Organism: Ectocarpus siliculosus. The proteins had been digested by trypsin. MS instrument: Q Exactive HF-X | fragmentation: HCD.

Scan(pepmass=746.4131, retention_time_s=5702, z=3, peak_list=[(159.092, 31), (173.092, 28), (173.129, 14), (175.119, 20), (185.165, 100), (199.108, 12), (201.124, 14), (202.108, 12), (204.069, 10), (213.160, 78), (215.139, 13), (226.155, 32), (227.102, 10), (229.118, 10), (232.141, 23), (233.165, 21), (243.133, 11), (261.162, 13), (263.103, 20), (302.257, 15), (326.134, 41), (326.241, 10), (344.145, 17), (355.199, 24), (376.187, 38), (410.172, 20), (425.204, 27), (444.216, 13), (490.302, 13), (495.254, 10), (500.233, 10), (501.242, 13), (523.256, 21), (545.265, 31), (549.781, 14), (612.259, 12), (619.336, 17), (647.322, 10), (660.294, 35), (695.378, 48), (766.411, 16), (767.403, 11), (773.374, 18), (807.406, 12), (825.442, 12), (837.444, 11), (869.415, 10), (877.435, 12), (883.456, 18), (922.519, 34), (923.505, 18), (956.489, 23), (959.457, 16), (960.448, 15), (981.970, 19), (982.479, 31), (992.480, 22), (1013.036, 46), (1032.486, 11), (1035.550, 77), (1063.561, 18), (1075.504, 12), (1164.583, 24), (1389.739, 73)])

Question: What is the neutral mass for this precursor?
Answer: Evaluating 3 × (m/z − 1.00728) gives 2236.217 Da.

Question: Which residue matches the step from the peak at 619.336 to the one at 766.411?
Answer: Here the gap is 147.075, a match for phenylalanine (F) with its residue mass of 147.068.

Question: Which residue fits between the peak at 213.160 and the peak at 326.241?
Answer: Subtraction gives 113.081, which matches the residue mass of leucine or isoleucine (L/I) (113.084).

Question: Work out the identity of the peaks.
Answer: {"175.119": "y1", "490.302": "y4", "619.336": "y5", "766.411": "y6", "837.444": "y7", "1035.550": "y9", "1164.583": "y10", "1389.739": "y12", "695.378": "y12(2+)", "825.442": "y14(2+)", "956.489": "y16(2+)", "1013.036": "y17(2+)", "213.160": "b2", "326.241": "b3", "185.165": "a2", "355.199": "internal PKE", "376.187": "internal LFD", "410.172": "internal FDF", "523.256": "internal LFDF"}

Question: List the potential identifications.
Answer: LVLFDFLPKEPTAFETTLR
Reliability: 99%

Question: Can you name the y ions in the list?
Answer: y1, y4, y5, y6, y7, y9, y10, y12, y14, y16 and y17.